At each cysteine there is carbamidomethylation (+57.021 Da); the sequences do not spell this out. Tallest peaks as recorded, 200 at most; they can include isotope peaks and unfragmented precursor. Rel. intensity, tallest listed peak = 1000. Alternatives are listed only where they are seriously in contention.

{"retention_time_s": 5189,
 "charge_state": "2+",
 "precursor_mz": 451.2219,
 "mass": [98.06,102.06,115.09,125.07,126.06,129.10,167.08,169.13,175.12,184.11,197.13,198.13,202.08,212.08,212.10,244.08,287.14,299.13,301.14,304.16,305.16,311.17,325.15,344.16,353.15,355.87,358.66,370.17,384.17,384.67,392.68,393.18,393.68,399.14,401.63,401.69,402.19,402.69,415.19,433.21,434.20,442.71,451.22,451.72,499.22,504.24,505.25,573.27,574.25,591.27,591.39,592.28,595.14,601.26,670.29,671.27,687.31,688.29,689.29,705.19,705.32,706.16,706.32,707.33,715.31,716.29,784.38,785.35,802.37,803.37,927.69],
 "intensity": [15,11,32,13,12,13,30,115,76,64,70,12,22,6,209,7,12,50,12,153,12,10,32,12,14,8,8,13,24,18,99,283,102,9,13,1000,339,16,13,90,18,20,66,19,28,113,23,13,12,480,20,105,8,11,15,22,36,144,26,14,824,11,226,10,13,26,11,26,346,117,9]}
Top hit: VPNSAEER (99%)
Molecular formula: C36H60N12O15 | Precursor error: -1.0 ppm | Explained intensity: 91% | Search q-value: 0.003 | Source protein: Alpha-S1-casein (CSN1S1, P02662) | Location: 127-134 | Neutral mass: 900.429 Da | Residues the ladder does not order: none
Annotation:
E immonium: 102.06
a2: 169.13
y1: 175.12
internal-PN-28: 184.11
b2: 197.13
b2+i: 198.13
internal-NS: 202.08
internal-PN: 212.10
y2-17: 287.14
internal-PNS: 299.13
y2: 304.16
y2+i: 305.16
b3: 311.17
internal-PNSA: 370.17
y7-18^2: 392.68
y7-17^2: 393.18
y7-17^2+i: 393.68
y7^2: 401.69
y7^2+i: 402.19
y7^2+2i: 402.69
y3-18: 415.19
y3: 433.21
y3+i: 434.20
p-17^2: 442.71
p^2: 451.22
p^2+i: 451.72
internal-PNSAE: 499.22
y4: 504.24
y4+i: 505.25
y5: 591.27
y5+i: 592.28
y6-18: 687.31
y6-17: 688.29
y6-17+i: 689.29
y6: 705.32
y6+i: 706.32
y7: 802.37
y7+i: 803.37

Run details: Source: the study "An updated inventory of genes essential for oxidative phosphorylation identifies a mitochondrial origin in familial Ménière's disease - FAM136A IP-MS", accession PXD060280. Sample source (organism): Homo sapiens. Enzymatic digestion was performed using trypsin. Mass spectrometer: Orbitrap Exploris 480. Fragmentation method: HCD.